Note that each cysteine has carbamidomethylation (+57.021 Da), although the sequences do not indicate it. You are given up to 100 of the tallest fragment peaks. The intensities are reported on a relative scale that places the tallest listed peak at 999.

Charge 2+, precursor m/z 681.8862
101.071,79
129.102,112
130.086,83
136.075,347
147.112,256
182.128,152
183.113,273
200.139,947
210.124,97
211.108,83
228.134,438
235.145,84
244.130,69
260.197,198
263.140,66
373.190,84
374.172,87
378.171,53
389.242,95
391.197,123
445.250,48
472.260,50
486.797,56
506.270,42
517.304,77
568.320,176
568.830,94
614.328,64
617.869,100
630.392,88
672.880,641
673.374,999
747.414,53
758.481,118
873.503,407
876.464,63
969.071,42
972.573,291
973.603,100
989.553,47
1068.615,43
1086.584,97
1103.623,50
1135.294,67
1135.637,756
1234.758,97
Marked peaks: 673.374 = precursor-NH3++ | 200.139 = a2+ | 1135.637 = y9+ | 672.880 = precursor-H2O++ | 228.134 = b2+ | 873.503 = y7+ | 136.075 = imm(Y) | 972.573 = y8+ | 147.112 = y1+ | 260.197 = y2+ | 568.320 = y9++ | 391.197 = b3+ | 758.481 = y6+ | 129.102 = y1-H2O+ | 210.124 = b2-H2O+ | 389.242 = y3+ | 630.392 = y5+ | 374.172 = b3-NH3+ | 235.145 = int. VY-CO | 373.190 = b3-H2O+ | 211.108 = b2-NH3+ | 130.086 = y1-NH3+ | 101.071 = a1+ | 517.304 = y4+ | 244.130 = int. DK | 263.140 = int. VY | 486.797 = y8++ | 472.260 = b4-H2O+
Leading candidate: QVYVDKLQELK
Certainty: secure
Modified residues: none | Elemental formula: C62H103N15O19 | Theoretical neutral mass: 1361.7555 Da | Explained intensity: 82% | Cleavages seen: 9 of 10 | Neutral mass: 1361.758 Da

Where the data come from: Sample species: Homo sapiens. Enzyme: trypsin. These are HCD spectra.